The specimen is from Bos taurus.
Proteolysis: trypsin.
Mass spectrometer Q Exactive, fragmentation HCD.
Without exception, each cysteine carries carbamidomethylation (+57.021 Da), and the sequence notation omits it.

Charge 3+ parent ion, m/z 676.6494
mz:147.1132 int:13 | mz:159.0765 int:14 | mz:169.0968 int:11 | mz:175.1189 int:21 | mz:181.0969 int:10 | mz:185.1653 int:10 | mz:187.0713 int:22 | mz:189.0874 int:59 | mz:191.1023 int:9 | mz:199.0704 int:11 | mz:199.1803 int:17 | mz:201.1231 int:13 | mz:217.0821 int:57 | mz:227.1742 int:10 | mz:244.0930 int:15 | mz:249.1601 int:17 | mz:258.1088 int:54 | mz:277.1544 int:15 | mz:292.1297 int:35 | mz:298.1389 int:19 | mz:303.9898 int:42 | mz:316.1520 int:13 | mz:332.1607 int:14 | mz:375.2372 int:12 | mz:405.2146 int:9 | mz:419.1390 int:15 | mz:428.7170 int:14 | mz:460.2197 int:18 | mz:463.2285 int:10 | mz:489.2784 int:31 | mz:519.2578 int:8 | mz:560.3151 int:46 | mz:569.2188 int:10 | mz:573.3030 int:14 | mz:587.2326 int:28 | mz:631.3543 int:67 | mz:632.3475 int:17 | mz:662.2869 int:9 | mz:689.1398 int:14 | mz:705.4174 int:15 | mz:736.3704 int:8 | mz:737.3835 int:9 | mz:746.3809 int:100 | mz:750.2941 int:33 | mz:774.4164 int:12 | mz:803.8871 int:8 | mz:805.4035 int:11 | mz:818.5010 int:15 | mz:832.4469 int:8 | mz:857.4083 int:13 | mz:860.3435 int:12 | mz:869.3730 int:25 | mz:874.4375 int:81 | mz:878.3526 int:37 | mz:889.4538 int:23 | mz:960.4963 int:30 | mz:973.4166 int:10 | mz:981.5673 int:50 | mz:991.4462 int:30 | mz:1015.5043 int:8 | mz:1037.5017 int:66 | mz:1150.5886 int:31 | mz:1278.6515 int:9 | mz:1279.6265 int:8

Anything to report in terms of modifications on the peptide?
Negative.

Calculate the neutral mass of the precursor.
Taking the proton mass 1.00728 off the m/z and then multiplying by 3 gives 2026.926 Da.

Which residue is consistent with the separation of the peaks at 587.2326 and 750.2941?
With a residue mass of 163.0633, tyrosine (Y) matches the gap of 163.0615.

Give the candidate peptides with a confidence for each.
SESDPAYQLYQDAANSLR [almost certain]

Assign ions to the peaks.
746.3809  y7+
874.4375  y8+
631.3543  y6+
1037.5017  y9+
189.0874  a2+
217.0821  b2+
560.3151  y5+
878.3526  b8+
292.1297  int. YQ
750.2941  b7+
489.2784  y4+
1150.5886  y10+
991.4462  b9+
587.2326  b6+
175.1189  y1+
460.2197  int. PAYQ
249.1601  int. LY-CO
277.1544  int. LY
419.1390  b4+
244.0930  int. QD
332.1607  int. PAY
428.7170  y8-H2O++
573.3030  int. PAYQL
857.4083  y8-NH3+
201.1231  int. SL
860.3435  b8-H2O+
375.2372  y3+
169.0968  int. PA
199.0704  b2-H2O+
805.4035  y14++
973.4166  b9-H2O+
569.2188  b6-H2O+
405.2146  int. YQL
1278.6515  y11+
736.3704  int. PAYQLY
519.2578  y9++
Likely interfering peptide: DAAIYLVTSLASK (2+, m/z 676.38): y1+ 147.1132, b2+ 187.0713, b3+ 258.1088, y7+ 705.4174, y8+ 818.5010, y9+ 981.5673